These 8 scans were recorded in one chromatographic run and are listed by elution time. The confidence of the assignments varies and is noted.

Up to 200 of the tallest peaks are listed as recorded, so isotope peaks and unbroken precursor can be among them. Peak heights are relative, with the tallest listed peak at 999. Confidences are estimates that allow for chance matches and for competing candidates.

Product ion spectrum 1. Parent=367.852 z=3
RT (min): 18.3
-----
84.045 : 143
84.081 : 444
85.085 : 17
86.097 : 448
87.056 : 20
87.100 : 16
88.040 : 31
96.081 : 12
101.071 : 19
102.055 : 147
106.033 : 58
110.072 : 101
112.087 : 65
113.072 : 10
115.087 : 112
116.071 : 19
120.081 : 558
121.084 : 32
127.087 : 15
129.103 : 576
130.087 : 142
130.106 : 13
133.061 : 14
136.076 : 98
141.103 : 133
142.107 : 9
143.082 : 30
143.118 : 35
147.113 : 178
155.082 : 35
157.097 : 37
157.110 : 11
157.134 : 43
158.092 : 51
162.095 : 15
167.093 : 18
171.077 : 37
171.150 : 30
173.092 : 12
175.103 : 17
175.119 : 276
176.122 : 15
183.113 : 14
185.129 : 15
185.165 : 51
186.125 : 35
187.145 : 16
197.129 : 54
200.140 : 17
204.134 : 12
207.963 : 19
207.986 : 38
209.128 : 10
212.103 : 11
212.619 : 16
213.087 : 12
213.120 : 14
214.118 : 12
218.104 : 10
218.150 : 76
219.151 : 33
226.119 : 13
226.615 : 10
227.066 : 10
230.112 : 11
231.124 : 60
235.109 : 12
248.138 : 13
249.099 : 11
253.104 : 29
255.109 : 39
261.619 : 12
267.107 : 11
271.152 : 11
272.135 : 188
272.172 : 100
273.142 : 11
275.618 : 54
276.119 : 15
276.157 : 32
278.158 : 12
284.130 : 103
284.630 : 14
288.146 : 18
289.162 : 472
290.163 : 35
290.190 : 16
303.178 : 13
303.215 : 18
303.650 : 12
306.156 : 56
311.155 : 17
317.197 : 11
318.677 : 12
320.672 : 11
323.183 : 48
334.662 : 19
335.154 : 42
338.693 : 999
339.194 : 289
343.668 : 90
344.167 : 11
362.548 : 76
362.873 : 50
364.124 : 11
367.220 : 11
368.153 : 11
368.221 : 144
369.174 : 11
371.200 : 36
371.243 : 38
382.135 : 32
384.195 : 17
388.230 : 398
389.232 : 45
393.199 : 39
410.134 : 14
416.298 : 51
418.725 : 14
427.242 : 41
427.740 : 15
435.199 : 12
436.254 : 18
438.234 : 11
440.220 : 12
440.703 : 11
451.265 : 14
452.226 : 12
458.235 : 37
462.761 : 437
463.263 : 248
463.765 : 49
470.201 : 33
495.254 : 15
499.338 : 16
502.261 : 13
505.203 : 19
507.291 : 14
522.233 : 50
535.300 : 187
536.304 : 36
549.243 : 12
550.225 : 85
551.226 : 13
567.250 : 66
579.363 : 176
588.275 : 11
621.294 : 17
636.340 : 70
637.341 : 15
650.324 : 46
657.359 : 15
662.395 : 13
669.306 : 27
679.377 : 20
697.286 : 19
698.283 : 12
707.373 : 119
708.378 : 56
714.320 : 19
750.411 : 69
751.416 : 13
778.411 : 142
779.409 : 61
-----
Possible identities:
  KH[Carbamidomethyl]EDFVNR (prob. 75%)
  none of these (prob. 25%)
Annotated peaks: 120.081 = immonium F; 289.162 = y(2); 84.081 = immonium K-NH3; 388.230 = y(3); 175.119 = y(1); 272.135 = y(2)-NH3; 535.300 = y(4); 102.055 = immonium E; 84.045 = immonium E-H2O; 284.130 = b(4) 2+; 110.072 = immonium H; 550.225 = b(4)-NH3; 567.250 = b(4); 112.087 = immonium R-NH3; 306.156 = b(2)-NH3; 275.618 = b(4)-NH3 2+; 158.092 = y(1)-NH3; 323.183 = b(2); 650.324 = y(5); 389.232 = y(3) M+1; 536.304 = y(4) M+1; 371.200 = y(3)-NH3; 290.163 = y(2) M+1; 121.084 = immonium F M+1; 88.040 = immonium D; 87.056 = immonium N; 714.320 = b(5); 85.085 = immonium K-NH3 M+1; 162.095 = b(2) 2+; 276.119 = b(4)-NH3 2+ M+1; 176.122 = y(1) M+1; 284.630 = b(4) 2+ M+1; 551.226 = b(4)-NH3 M+1; 452.226 = b(3); 549.243 = b(4)-H2O; 435.199 = b(3)-NH3; 157.110 = y(1)-H2O; 273.142 = y(2)-NH3 M+1; 271.152 = y(2)-H2O; 226.615 = b(3) 2+; 218.104 = b(3)-NH3 2+

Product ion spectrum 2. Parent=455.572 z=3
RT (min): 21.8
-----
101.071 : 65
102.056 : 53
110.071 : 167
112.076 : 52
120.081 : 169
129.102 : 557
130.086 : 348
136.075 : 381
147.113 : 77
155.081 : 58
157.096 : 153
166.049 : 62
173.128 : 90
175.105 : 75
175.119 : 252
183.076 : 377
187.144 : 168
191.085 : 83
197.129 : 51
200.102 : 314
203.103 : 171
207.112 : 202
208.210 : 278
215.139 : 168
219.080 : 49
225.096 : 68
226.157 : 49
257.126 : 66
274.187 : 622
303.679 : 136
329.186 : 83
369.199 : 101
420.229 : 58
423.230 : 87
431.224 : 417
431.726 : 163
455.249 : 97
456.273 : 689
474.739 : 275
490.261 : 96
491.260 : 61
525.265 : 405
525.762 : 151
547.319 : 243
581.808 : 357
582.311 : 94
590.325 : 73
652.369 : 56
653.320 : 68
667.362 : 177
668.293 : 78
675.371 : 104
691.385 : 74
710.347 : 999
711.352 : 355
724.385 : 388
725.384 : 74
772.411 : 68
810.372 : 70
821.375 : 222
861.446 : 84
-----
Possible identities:
  TTITSHGGQIH[Carbamidomethyl]R (prob. 90%)
Modifications: carbamidomethylation on H11
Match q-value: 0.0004
Annotated peaks: 431.224 = y(7) 2+; 525.265 = y(9) 2+; 724.385 = y(6); 581.808 = y(10) 2+; 474.739 = y(8) 2+; 175.119 = y(1); 667.362 = y(5); 203.103 = b(2); 110.071 = immonium H; 431.726 = y(7) 2+ M+1; 525.762 = y(9) 2+ M+1; 369.199 = y(2); 582.311 = y(10) 2+ M+1; 861.446 = y(7); 175.105 = a(2); 725.384 = y(6) M+1; 101.071 = immonium Q

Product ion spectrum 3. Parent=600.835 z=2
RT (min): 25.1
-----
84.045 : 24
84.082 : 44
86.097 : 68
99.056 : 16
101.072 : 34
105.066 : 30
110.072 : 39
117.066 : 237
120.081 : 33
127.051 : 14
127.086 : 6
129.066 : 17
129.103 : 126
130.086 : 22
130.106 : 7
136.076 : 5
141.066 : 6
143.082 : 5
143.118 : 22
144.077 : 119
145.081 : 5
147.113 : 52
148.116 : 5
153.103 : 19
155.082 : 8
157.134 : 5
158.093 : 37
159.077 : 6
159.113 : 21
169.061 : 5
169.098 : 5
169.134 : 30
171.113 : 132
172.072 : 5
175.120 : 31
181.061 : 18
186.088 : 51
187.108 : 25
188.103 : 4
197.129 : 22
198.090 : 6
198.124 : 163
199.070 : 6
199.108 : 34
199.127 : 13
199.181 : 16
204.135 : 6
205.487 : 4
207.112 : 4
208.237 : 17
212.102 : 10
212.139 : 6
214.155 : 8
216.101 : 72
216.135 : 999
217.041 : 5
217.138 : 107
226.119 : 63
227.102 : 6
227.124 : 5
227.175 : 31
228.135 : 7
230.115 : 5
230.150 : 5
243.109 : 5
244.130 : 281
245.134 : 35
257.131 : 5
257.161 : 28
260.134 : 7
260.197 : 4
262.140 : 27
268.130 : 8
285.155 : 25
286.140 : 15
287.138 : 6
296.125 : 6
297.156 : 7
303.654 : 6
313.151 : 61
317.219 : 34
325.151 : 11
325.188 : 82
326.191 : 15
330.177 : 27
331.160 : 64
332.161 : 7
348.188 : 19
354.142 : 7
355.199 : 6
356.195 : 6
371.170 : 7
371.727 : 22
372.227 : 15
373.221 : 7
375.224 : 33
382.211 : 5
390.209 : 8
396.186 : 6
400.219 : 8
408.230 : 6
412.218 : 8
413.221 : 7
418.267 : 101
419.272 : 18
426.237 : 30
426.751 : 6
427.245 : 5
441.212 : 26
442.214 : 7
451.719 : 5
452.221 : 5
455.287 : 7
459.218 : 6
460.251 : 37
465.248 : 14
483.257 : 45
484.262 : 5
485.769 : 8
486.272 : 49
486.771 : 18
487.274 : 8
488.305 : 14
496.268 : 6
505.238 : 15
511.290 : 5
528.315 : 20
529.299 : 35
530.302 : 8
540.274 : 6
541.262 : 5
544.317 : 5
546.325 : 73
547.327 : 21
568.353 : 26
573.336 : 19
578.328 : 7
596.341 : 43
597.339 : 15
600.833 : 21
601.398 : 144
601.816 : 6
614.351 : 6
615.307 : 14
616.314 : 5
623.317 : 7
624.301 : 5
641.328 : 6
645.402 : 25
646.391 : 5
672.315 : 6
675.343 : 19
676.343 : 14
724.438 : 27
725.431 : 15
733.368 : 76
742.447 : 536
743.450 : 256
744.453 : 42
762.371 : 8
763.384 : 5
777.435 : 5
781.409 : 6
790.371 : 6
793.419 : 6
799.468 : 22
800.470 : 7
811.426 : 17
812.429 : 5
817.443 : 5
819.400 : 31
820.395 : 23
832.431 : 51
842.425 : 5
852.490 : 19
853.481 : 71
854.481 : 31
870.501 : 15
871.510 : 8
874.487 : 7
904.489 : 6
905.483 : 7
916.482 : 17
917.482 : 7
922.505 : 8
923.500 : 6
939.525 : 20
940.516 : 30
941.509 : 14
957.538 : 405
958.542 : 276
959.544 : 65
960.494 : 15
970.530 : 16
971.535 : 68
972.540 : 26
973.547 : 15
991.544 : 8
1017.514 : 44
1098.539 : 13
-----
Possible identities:
  [Carbamidomethyl]-SVSQPVQTGIK (prob. 35%)
  [Carbamidomethyl]-SVSQPVQTGLK (prob. 35%)
  none of these (prob. 30%)
I/L variants: identical fragment masses.
Annotated peaks, assuming the first: 216.135 = a(2); 742.447 = y(7); 957.538 = y(9); 244.130 = b(2); 958.542 = y(9) M+1; 743.450 = y(7) M+1; 117.066 = a(1); 171.113 = internal GI; 129.103 = y(1)-H2O; 217.138 = a(2) M+1; 418.267 = y(4); 325.188 = internal QPV; 546.325 = y(5); 853.481 = y(8)-NH3; 86.097 = immonium L/I; 959.544 = y(9) M+2; 331.160 = b(3); 226.119 = b(2)-H2O; 313.151 = b(3)-H2O; 147.113 = y(1); 483.257 = internal PVQTG; 84.082 = immonium K-NH3; 596.341 = internal PVQTGI; 744.453 = y(7) M+2; 529.299 = y(5)-NH3; 245.134 = b(2) M+1; 101.072 = immonium Q; 317.219 = y(3); 854.481 = y(8)-NH3 M+1; 169.134 = internal PV-CO; 426.237 = internal PVQT; 940.516 = y(9)-NH3; 724.438 = y(7)-H2O; 441.212 = b(4)-H2O; 187.108 = internal VS; 84.045 = immonium Q-NH3; 143.118 = internal GI-CO; 130.086 = y(1)-NH3; 197.129 = internal PV; 371.727 = y(7) 2+; 547.327 = y(5) M+1; 600.833 = parent 2+; 159.113 = internal VS-CO; 528.315 = y(5)-H2O; 939.525 = y(9)-H2O; 852.490 = y(8)-H2O; 419.272 = y(4) M+1; 372.227 = y(7) 2+ M+1; 597.339 = internal PVQTGI M+1; 326.191 = internal QPV M+1; 870.501 = y(8); 212.102 = internal QT-H2O; 871.510 = y(8) M+1; 400.219 = internal QTGI; 530.302 = y(5)-NH3 M+1; 412.218 = internal VSQP; 228.135 = internal VQ; 332.161 = b(3) M+1; 130.106 = y(1)-H2O M+1; 442.214 = b(4)-H2O M+1; 426.751 = y(8)-H2O 2+; 159.077 = internal TG; 141.066 = internal TG-H2O; 459.218 = b(4); 287.138 = internal QTG; 169.098 = internal VS-H2O; 484.262 = internal PVQTG M+1; 230.115 = internal QT; 227.124 = b(2)-H2O M+1; 148.116 = y(1) M+1; 260.197 = y(2)

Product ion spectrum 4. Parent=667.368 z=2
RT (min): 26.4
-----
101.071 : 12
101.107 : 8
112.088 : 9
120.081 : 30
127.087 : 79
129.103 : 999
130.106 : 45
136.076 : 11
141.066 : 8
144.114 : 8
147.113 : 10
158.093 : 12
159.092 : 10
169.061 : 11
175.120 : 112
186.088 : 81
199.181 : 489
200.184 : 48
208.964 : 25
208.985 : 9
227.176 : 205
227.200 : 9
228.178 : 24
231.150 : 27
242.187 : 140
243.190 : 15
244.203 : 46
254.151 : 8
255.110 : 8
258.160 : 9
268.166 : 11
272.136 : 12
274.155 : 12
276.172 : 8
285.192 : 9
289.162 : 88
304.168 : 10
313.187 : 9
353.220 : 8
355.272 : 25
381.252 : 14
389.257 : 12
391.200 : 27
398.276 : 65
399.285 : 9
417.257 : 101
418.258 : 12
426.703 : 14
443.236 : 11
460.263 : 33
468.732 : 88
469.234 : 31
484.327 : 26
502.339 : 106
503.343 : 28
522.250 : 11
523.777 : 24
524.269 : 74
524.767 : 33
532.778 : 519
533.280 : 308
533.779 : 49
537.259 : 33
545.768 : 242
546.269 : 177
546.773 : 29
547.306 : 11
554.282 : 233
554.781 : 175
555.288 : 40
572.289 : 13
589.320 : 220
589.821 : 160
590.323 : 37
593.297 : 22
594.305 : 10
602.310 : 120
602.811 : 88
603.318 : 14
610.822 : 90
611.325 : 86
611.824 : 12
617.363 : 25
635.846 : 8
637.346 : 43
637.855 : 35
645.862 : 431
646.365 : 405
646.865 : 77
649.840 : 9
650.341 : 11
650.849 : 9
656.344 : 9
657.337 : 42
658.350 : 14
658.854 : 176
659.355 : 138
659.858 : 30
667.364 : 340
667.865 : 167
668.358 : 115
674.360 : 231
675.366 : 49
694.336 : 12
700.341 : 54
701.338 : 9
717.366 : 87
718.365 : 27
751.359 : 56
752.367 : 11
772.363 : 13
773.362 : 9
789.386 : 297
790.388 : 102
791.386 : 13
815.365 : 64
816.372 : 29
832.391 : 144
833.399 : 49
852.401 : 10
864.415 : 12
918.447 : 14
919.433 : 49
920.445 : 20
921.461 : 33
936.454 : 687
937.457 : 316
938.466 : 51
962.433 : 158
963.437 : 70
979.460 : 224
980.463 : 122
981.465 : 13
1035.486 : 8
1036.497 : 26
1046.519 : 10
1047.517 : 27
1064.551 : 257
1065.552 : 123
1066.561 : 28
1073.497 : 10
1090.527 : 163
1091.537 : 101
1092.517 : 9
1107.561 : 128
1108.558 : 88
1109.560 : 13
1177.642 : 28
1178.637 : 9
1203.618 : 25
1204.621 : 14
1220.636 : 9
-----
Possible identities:
  ILK[Carbamyl]FDQEKNR (prob. 45%)
  ILKFDQEK[Carbamyl]NR (prob. 40%)
Same sequence; the site is what is uncertain.
Annotated peaks, assuming the first: 936.454 = y(7); 199.181 = a(2); 667.364 = parent 2+; 937.457 = y(7) M+1; 789.386 = y(6); 545.768 = y(8)-NH3 2+; 554.282 = y(8) 2+; 674.360 = y(5); 227.176 = b(2); 546.269 = y(8)-NH3 2+ M+1; 658.854 = parent-NH3 2+; 554.781 = y(8) 2+ M+1; 667.865 = parent 2+ M+1; 1090.527 = y(8)-NH3; 659.355 = parent-NH3 2+ M+1; 1107.561 = y(8); 602.310 = y(9)-NH3 2+; 175.120 = y(1); 790.388 = y(6) M+1; 417.257 = y(3); 1091.537 = y(8)-NH3 M+1; 610.822 = y(9) 2+; 468.732 = y(7) 2+; 1108.558 = y(8) M+1; 602.811 = y(9)-NH3 2+ M+1; 289.162 = y(2); 611.325 = y(9) 2+ M+1; 398.276 = b(3); 938.466 = y(7) M+2; 919.433 = y(7)-NH3; 675.366 = y(5) M+1; 200.184 = a(2) M+1; 657.337 = y(5)-NH3; 555.288 = y(8) 2+ M+2; 469.234 = y(7) 2+ M+1; 120.081 = immonium F; 659.858 = parent-NH3 2+ M+2; 546.773 = y(8)-NH3 2+ M+2; 1203.618 = y(9)-NH3; 228.178 = b(2) M+1; 920.445 = y(7)-NH3 M+1; 918.447 = y(7)-H2O; 603.318 = y(9)-NH3 2+ M+2; 1204.621 = y(9)-NH3 M+1; 381.252 = b(3)-NH3; 772.363 = y(6)-NH3; 791.386 = y(6) M+2; 1109.560 = y(8) M+2; 272.136 = y(2)-NH3; 418.258 = y(3) M+1; 158.093 = y(1)-NH3; 611.824 = y(9) 2+ M+2; 101.071 = immonium Q; 285.192 = internal LK[Carbamyl]; 1220.636 = y(9); 656.344 = y(5)-H2O; 112.088 = immonium R-NH3; 773.362 = y(6)-NH3 M+1; 101.107 = immonium K

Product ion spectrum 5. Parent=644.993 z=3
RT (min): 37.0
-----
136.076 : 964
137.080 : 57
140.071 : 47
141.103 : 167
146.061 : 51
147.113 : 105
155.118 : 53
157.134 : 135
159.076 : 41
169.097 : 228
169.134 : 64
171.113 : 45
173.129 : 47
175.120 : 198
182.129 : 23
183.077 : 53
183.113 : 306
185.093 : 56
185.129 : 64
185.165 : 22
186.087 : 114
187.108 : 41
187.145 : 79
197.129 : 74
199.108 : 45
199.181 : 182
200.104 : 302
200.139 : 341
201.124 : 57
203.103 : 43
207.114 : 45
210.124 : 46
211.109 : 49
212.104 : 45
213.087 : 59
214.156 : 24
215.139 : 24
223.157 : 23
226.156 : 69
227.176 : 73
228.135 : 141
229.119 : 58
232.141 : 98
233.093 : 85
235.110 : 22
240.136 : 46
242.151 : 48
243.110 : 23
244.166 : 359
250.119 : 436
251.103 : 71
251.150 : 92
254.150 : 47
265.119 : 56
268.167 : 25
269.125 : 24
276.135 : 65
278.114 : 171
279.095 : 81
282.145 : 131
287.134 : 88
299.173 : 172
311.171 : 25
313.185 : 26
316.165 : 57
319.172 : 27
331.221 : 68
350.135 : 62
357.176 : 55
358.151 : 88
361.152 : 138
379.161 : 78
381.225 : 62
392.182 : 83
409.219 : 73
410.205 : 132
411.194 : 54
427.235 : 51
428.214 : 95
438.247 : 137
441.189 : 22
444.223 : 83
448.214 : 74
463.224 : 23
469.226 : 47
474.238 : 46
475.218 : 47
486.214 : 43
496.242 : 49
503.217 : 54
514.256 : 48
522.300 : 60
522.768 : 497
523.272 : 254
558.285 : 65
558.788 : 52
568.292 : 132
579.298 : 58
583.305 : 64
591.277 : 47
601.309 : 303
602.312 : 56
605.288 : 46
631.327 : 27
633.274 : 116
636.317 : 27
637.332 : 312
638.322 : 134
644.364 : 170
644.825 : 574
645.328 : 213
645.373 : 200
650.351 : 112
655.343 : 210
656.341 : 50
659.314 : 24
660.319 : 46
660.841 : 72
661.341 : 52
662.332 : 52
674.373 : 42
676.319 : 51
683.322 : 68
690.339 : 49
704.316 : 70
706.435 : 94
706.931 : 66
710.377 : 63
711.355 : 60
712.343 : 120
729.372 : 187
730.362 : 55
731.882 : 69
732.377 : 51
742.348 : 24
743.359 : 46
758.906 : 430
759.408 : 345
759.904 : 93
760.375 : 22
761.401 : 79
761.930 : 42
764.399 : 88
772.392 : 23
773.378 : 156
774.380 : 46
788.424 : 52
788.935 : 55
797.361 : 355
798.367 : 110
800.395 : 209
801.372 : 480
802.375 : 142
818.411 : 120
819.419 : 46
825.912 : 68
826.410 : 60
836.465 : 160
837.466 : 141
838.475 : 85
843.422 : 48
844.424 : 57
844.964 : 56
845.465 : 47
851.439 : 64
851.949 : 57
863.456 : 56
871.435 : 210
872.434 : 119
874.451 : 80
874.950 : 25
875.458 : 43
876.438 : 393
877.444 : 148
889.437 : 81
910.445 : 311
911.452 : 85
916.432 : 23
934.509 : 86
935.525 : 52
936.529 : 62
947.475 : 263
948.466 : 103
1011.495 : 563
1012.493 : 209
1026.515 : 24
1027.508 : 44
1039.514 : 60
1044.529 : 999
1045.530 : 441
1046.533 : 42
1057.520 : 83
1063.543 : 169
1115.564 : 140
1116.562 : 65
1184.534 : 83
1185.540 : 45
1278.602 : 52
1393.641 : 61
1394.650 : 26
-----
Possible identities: unidentified

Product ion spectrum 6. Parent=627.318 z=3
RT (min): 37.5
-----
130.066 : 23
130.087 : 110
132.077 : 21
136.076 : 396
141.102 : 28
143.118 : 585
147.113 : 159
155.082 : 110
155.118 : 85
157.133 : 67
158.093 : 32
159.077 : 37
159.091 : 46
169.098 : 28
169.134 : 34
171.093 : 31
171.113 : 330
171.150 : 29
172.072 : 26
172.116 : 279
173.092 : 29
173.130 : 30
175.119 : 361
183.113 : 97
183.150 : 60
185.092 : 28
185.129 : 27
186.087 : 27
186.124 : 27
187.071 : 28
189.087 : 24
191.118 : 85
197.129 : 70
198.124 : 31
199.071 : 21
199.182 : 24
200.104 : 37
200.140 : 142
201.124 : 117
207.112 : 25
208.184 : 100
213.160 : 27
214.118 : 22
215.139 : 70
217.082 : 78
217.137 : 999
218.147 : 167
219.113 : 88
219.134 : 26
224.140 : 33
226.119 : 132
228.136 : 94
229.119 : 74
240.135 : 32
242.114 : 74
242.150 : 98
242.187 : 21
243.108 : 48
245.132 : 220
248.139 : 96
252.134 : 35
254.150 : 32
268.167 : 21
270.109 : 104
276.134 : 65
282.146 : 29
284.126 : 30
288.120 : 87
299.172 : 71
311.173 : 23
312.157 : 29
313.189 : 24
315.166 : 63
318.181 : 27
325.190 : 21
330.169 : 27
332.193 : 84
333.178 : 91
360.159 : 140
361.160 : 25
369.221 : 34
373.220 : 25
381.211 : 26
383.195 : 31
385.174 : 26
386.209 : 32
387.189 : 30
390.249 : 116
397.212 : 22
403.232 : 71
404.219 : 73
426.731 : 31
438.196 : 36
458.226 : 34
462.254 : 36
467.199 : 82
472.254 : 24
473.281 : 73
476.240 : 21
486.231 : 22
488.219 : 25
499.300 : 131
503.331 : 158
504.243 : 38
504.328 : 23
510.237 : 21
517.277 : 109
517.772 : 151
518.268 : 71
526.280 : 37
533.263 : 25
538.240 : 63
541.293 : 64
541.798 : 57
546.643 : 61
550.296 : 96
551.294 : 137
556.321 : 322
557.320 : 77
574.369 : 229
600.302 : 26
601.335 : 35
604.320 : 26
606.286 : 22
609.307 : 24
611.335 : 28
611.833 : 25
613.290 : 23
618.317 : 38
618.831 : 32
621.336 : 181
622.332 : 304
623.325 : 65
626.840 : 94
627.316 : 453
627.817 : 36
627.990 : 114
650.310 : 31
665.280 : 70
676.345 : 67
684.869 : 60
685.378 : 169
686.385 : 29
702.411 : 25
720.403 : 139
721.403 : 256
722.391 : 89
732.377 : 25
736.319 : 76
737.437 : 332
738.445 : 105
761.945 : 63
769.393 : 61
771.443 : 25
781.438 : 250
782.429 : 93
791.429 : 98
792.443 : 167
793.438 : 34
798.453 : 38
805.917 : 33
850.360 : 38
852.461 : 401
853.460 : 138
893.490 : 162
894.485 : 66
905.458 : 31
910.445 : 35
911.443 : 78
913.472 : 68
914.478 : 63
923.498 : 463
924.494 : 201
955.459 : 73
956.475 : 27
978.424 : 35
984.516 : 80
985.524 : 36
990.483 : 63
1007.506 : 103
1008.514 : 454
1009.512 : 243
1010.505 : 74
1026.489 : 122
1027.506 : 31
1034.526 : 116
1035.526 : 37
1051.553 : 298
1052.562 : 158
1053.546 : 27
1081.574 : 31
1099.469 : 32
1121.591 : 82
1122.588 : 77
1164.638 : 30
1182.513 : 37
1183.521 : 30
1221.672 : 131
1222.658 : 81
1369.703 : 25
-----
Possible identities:
  WHQFN[Deamidated]LQADYALSKR via the M+2 peak (prob. 65%)
  WHQ[Deamidated]FNLQADYALSKR via the M+2 peak (prob. 25%)
Annotated peaks, assuming the first: 923.498 = y(8); 852.461 = y(7); 136.076 = immonium Y; 175.119 = y(1); 737.437 = y(6); 1051.553 = y(9); 721.403 = y(6)-NH3 M+1; 574.369 = y(5); 924.494 = y(8) M+1; 1052.562 = y(9) M+1; 503.331 = y(4); 517.772 = y(9)-NH3 2+; 720.403 = y(6)-NH3; 853.460 = y(7) M+1; 1026.489 = b(8); 390.249 = y(3); 1034.526 = y(9)-NH3; 517.277 = y(9)-H2O 2+; 738.445 = y(6) M+1; 955.459 = b(7); 518.268 = y(9)-NH3 2+ M+1; 769.393 = y(13)-NH3 2+; 159.091 = immonium W; 526.280 = y(9) 2+; 1035.526 = y(9)-NH3 M+1; 462.254 = y(8) 2+; 369.221 = y(6) 2+; 158.093 = y(1)-NH3; 426.731 = y(7) 2+; 1164.638 = y(10); 373.220 = y(3)-NH3; 313.189 = internal LQA

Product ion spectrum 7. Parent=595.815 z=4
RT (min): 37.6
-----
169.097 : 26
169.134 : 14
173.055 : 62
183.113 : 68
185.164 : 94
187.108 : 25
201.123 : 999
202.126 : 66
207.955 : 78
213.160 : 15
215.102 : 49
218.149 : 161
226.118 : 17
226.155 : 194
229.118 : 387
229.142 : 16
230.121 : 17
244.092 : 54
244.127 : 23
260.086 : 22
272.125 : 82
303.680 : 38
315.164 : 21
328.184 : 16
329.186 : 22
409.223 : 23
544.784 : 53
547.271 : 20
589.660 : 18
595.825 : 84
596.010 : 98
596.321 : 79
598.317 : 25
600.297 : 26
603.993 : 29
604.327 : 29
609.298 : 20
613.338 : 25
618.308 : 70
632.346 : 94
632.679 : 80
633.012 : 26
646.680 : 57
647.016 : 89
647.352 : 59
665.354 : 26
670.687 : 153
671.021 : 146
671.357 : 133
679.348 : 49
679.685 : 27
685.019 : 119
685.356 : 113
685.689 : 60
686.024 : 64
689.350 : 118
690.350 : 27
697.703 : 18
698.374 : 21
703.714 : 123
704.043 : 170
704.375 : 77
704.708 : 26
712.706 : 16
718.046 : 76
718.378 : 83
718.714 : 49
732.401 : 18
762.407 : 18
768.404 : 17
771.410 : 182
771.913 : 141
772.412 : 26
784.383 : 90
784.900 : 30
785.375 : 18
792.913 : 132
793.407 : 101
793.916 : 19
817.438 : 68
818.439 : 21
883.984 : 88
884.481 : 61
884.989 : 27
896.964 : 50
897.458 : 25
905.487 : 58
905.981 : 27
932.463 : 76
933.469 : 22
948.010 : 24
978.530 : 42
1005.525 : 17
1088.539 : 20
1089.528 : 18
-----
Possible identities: no confident match

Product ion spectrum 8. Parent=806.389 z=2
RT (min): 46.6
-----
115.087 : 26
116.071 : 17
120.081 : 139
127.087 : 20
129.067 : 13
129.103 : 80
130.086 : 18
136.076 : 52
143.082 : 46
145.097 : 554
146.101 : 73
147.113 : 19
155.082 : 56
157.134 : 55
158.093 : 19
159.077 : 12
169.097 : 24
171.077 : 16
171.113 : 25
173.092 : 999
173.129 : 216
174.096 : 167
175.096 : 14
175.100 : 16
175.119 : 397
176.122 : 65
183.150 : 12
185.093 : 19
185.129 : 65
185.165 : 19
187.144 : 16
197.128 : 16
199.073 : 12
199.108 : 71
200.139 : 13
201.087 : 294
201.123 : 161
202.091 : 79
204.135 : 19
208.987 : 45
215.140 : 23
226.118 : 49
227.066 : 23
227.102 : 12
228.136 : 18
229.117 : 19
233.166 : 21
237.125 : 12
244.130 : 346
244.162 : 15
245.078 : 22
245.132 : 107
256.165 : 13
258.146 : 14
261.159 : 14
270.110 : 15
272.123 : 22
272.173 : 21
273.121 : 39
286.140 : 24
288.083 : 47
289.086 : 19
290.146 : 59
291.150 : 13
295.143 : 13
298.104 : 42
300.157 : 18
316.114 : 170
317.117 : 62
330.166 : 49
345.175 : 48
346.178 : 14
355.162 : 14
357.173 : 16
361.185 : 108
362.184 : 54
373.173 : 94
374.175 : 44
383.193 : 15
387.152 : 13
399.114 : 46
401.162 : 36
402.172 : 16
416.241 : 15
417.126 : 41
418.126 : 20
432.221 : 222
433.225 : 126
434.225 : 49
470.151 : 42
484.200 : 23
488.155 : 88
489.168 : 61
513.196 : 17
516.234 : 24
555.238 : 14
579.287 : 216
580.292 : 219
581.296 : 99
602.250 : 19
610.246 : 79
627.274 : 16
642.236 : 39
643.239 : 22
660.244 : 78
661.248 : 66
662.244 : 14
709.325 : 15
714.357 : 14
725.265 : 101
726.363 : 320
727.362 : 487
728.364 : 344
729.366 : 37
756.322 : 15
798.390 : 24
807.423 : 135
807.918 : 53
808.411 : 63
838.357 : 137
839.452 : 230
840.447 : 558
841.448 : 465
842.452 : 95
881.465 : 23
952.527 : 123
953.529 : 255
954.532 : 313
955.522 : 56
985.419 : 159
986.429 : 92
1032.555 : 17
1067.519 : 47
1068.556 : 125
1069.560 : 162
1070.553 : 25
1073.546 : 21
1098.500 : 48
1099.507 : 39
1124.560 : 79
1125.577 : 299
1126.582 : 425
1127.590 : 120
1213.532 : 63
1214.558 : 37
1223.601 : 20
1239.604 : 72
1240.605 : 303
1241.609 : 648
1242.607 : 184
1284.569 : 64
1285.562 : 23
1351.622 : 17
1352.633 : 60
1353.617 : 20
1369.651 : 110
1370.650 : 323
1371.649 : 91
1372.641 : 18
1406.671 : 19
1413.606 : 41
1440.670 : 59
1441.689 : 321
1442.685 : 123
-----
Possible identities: unassigned

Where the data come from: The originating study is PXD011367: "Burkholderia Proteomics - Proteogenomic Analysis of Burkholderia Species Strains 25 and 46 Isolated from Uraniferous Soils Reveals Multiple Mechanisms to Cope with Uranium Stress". The sample was obtained from Burkholderia sp. H5.7(2011). Digest: trypsin. Tandem mass spectra were obtained on Q Exactive.